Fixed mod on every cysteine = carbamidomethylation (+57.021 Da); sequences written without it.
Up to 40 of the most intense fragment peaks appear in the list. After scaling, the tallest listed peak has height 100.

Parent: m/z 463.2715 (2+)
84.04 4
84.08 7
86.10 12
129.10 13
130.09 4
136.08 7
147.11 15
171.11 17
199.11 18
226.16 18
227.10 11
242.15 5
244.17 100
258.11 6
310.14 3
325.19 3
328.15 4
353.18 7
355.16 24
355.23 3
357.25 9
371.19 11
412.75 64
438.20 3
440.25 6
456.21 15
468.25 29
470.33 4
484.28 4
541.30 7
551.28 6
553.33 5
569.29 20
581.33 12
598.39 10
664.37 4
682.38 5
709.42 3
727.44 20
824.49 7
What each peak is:
- 147.11: y1
- 244.17: y2
- 357.25: y3
- 470.33: y4
- 598.39: y5
- 727.44: y6
- 824.49: y7
- 412.75: y7^2
- 199.11: b2
- 328.15: b3
- 456.21: b4
- 569.29: b5
- 682.38: b6
- 129.10: y1-18
- 130.09: y1-17
- 226.16: y2-18
- 709.42: y6-18
- 310.14: b3-18
- 438.20: b4-18
- 551.28: b5-18
- 664.37: b6-18
- 171.11: a2
- 541.30: a5
- 227.10: PE internal
- 242.15: QI internal
- 258.11: EQ internal
- 353.18: EQI-18 internal
- 355.16: PEQ internal
- 355.23: QII internal
- 371.19: EQI internal
- 468.25: PEQI internal
- 484.28: EQII internal
- 581.33: PEQII internal
- 84.04: imm(E-18)
- 84.08: imm(K-17)
- 86.10: imm(L/I)
Peptide matches:
- TPEQIIPK | high, 99%
Monoisotopic mass: 924.5280 Da; Precursor mass error: +0.4 ppm; Bond coverage: 7 of 7; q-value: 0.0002; Precursor neutral mass: 924.528 Da; Order not shown by the fragments: none

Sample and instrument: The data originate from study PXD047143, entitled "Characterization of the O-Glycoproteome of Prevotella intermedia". Sampled organism(s): Prevotella intermedia ATCC 25611 = DSM 20706. Sample conditions: strain: ATCC 25611. Enzyme used for proteolysis: trypsin. Instrument = Orbitrap Fusion Lumos.